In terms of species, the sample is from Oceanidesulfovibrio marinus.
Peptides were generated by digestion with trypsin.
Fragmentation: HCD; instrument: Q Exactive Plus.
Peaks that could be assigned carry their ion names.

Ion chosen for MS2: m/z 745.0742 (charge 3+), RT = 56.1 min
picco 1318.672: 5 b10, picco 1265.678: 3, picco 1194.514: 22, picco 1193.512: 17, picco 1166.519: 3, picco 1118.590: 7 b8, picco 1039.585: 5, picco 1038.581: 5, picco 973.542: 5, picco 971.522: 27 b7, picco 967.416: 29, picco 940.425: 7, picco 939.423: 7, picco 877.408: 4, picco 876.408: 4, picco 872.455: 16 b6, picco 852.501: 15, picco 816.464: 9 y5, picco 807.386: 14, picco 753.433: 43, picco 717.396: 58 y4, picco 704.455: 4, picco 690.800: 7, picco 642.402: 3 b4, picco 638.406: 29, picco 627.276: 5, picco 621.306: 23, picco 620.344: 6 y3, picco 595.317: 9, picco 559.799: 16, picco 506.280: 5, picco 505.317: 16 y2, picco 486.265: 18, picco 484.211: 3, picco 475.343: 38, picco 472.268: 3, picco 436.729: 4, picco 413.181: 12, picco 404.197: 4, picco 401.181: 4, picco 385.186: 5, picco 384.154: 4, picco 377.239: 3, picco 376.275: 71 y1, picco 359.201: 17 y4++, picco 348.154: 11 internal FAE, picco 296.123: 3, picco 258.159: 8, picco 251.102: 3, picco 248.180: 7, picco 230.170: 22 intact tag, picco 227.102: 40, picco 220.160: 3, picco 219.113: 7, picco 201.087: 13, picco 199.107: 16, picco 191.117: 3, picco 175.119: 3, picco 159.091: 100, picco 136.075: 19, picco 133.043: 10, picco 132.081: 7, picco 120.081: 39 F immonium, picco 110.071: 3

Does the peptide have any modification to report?
Yes, the peptide carries a TMT 6/10/11-plex tag on the N-terminus and a TMT 6/10/11-plex tag on K16.

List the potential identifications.
#1 [+229.1629]-ELGLDDVFAEVVPDEK[+229.1629] (99%)
Probably mixed in: [+229.1629]-FEDWC[+57.0215]PEWVDYVK[+229.1629] (3+, m/z 744.37): 475.343 y2, 506.280 b2, 621.306 b3, 638.406 y3, 753.433 y4, 807.386 b4, 852.501 y5, 967.416 b5, 1038.581 y6, 1193.512 b7